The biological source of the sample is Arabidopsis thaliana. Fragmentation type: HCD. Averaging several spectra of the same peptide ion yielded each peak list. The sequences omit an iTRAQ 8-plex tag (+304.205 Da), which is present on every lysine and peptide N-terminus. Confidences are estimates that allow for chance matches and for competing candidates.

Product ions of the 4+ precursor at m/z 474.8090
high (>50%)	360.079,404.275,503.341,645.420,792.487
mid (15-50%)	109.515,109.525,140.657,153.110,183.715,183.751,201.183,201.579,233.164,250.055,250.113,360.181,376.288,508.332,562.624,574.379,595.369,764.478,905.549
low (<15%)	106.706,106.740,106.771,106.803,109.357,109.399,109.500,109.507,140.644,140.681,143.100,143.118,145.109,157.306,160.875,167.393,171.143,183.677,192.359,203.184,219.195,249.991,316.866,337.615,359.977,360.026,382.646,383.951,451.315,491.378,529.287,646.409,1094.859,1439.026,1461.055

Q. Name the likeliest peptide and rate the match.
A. VVAAFLLAVLSGK
Chance of being right: 99%

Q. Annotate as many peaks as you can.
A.
376.288 a1
404.275 b1
451.315 y1
503.341 b2
508.332 y2
574.379 b3
595.369 y3
645.420 b4
764.478 a5
792.487 b5
905.549 b6

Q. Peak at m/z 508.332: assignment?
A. The ion observed at m/z 508.332 is y2. It represents the last 2 residues (GK), charge 1+.

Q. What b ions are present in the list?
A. b1, b2, b3, b4, b5 and b6.